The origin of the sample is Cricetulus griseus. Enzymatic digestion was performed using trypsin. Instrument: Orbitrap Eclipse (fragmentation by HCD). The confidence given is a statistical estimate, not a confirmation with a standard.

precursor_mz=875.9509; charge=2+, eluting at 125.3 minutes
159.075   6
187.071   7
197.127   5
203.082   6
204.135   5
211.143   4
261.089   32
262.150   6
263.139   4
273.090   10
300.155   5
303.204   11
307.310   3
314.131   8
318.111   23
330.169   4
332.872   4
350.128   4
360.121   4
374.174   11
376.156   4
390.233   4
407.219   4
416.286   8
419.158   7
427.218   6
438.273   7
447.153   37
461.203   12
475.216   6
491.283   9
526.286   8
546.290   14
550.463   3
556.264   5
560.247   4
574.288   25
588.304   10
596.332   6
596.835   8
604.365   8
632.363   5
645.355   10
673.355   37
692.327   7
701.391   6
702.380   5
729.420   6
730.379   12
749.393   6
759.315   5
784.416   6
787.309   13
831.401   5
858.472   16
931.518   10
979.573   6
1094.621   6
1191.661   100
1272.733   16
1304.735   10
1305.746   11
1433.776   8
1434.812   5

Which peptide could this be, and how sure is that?
- DAMELPDYVLLTATAK - 99%

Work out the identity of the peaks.
m/z 1191.661: y11
m/z 447.153: b4
m/z 318.111: b3
m/z 374.174: internal MEL
m/z 1305.746: y12 isotope
m/z 1304.735: y12
m/z 588.304: internal PDYVL
m/z 491.283: y5
m/z 604.365: y6
m/z 596.835: y11^2 isotope
m/z 1433.776: y13
m/z 187.071: b2
m/z 419.158: a4
m/z 596.332: y11^2
m/z 159.075: a2
m/z 979.573: y9
m/z 475.216: internal PDYV
m/z 1094.621: y10
m/z 560.247: b5
m/z 390.233: y4